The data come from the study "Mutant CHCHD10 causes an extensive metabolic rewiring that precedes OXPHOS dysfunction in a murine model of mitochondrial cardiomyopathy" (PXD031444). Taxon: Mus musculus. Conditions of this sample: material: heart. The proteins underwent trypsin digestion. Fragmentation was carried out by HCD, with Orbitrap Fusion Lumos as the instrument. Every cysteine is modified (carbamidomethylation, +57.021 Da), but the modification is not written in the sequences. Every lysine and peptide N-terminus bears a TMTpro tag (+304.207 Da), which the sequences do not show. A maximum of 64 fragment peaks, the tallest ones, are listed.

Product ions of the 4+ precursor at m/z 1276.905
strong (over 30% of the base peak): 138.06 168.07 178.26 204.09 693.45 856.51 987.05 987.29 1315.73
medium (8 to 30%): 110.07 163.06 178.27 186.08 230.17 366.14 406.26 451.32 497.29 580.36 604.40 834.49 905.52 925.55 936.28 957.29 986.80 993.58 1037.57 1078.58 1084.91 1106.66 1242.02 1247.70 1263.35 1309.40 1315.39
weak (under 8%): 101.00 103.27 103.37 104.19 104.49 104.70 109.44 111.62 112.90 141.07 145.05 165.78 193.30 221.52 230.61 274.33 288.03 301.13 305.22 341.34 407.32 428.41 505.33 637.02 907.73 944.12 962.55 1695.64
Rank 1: TVVTEAGNLLKDNATQEEILHYLEK carrying about 1363 Da of N-glycan of unsettled composition, taking the precursor as the M+1 isotope peak
Certainty: very likely, 90%
Could also be: none found
Neutral mass: 5103.591 Da
Peak identities:
204.09 → ox HexNAc
138.06 → ox HexNAc fragment
987.29 → Y1^4+ 13C2
1315.73 → Y1^3+ 13C
693.45 → y3
987.05 → Y1^4+ 13C
168.07 → ox HexNAc-2H2O
856.51 → y4
993.58 → y5
451.32 → y1
604.40 → b3
580.36 → y2
925.55 → b12^2+
186.08 → ox HexNAc-H2O
834.49 → b5
1315.39 → Y1^3+
986.80 → Y1^4+
1247.70 → Y0^3+
406.26 → b1
366.14 → ox HexHexNAc
497.29 → y5^2+
1037.57 → Y2^4+
110.07 → immonium H
1106.66 → y6
905.52 → b6
305.22 → cleaved tag
505.33 → b2
962.55 → b7
301.13 → internal-HY